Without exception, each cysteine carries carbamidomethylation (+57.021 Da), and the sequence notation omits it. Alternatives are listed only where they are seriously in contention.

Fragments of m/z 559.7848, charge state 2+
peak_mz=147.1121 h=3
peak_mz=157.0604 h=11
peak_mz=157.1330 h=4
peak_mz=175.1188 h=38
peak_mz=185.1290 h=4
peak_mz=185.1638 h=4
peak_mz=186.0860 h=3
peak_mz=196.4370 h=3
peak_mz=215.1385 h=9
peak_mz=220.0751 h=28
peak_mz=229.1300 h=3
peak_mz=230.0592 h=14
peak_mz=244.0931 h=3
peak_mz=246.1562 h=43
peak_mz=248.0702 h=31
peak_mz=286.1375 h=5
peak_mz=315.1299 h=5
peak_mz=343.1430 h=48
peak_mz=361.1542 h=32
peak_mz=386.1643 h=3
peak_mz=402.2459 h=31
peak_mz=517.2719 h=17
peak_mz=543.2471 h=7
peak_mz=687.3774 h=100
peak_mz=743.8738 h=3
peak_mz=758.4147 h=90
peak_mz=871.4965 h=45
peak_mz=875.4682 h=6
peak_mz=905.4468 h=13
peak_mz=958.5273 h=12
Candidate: CSLAGIDLNR
Match probability: 0.99
Elemental formula: C45H79N15O16S; Theoretical neutral mass: 1117.5550 Da; Cleavages seen: 7 of 9; Protein: Cytosolic carboxypeptidase 1 (ccpp-1, O76373); Position in protein: 844-853; Neutral mass: 1117.555 Da; Order not fixed by the main ion series: G5-I6, L8-N9
Identified fragments:
int. LA-CO: 157.1330
y1: 175.1188
int. LA: 185.1290
a2: 220.0751
b2-H2O: 230.0592
b2: 248.0702
int. GID: 286.1375
b3-H2O: 343.1430
b3: 361.1542
y3: 402.2459
y4: 517.2719
y6: 687.3774
y7: 758.4147
y8: 871.4965
y9: 958.5273

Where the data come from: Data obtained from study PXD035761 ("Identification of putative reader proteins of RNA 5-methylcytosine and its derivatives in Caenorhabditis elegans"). Derived from Caenorhabditis elegans. RNA pulldown study to find proteins that read 5-methylcytosine (m5C) and its oxidised derivatives (hm5C, hm5Cm, f5C) in C. elegans. Biotinylated RNA baits carrying modified cytosines in single-strand, double-strand and loop contexts were incubated with whole-worm lysates from gravid adults, with beads-only and unmodified-C baits as controls, in biological triplicate. Conditions of this sample: material: whole worm lysate, RNA bait pulldown; time: gravid adult; medium: NGM plates with E. coli HB101. Proteins were proteolysed with trypsin. Recorded on Q Exactive. Fragments with a clear isotope pattern were recalculated as singly charged ions.